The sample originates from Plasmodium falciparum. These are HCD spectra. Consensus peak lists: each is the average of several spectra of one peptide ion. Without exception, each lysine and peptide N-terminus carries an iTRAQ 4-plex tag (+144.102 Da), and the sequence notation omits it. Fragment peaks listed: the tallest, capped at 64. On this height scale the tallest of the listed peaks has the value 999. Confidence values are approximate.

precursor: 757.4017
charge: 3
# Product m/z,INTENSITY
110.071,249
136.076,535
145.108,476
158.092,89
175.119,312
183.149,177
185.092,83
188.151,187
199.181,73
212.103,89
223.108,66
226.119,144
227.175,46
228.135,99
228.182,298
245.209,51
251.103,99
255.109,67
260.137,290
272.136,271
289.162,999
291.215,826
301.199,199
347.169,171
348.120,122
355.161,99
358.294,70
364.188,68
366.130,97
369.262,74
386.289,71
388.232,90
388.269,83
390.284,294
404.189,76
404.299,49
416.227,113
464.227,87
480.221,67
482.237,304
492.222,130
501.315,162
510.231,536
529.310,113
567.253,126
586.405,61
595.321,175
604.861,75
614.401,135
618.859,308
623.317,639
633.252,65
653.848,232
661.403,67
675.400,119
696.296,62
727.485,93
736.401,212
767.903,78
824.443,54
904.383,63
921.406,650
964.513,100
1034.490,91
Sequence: DSYLIIDKLPQEYDNR, probability 99%
Mods: only the fixed ones
Calculated monoisotopic mass: 2269.1834 Da
Explained intensity: 69%
Cleavages seen: 13 of 15
Marked peaks: imm Y 136.076; whole tag 145.108; y1-NH3 158.092; y1 175.119; int LI-CO 199.181; int SY-CO 223.108; int PQ 226.119; int LI 227.175; int SY 251.103; b1 260.137; y2-NH3 272.136; y2 289.162; b2 347.169; int PQE 355.161; int KL-CO 358.294; int SYL 364.188; int KL 386.289; int DK 388.232; y3 404.189; a3 482.237; b3-H2O 492.222; int IDK 501.315; b3 510.231; y4 567.253; a4 595.321; int IIDK 614.401; b8^2 618.859; b4 623.317; int PQEYD 633.252; y9^2 653.848; b9^2 675.400; y5 696.296; b5 736.401; y11^2 767.903; y12^2 824.443; y7-NH3 904.383; y7 921.406; b7 964.513; y8 1034.490